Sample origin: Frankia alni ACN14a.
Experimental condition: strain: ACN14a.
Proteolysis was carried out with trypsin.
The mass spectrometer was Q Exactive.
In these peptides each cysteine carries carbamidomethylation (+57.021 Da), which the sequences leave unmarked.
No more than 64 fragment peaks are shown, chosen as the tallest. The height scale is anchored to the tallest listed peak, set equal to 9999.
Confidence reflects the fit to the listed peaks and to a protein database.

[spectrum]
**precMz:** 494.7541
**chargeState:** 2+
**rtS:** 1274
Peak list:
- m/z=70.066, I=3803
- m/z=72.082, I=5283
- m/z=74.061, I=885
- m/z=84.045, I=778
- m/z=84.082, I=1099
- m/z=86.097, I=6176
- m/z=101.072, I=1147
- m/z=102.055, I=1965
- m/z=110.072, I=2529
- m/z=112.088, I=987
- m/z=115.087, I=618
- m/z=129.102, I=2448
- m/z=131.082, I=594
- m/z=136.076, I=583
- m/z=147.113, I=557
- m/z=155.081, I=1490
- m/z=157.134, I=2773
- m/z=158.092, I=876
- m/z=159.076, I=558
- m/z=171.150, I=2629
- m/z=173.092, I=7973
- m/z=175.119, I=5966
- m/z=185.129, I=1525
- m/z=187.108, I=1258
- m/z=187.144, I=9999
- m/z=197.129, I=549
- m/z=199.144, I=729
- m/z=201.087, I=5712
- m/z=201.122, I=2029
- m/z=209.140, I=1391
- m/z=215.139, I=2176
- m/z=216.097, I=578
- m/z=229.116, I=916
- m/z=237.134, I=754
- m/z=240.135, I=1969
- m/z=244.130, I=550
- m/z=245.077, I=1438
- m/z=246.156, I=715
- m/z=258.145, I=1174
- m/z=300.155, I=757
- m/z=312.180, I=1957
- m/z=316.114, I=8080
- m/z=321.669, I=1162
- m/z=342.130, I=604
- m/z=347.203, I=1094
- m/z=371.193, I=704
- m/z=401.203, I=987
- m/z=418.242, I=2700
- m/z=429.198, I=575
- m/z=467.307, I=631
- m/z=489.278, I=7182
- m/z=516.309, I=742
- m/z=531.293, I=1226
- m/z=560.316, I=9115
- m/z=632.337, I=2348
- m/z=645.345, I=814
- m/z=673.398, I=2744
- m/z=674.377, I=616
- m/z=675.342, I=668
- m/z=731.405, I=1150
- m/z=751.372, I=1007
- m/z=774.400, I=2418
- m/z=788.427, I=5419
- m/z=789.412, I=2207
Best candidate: AEDLAAATAR (confidence 90%)
Chemical formula: C40H69N13O16
Error: -4.9 ppm
Bonds covered: 8 of 9
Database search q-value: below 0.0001
Source protein: Uncharacterized protein (FRAAL2310, Q0RND0)
Protein's organism: Frankia alni
Measured neutral mass: 987.494 Da
Order taken from the database: A1-E2
Ions assigned:
m/z 175.119: y1
m/z 246.156: y2
m/z 347.203: y3
m/z 418.242: y4
m/z 489.278: y5
m/z 560.316: y6
m/z 673.398: y7
m/z 788.427: y8
m/z 201.087: b2
m/z 316.114: b3
m/z 429.198: b4
m/z 158.092: y1-NH3
m/z 173.092: a2
m/z 401.203: a4
m/z 157.134: int. LA-CO
m/z 185.129: int. LA
m/z 244.130: int. AAT
m/z 245.077: int. ED
m/z 300.155: int. DLA
m/z 371.193: int. DLAA
m/z 74.061: immonium T
m/z 84.045: immonium E-H2O
m/z 86.097: immonium L/I
m/z 102.055: immonium E
m/z 112.088: immonium R-NH3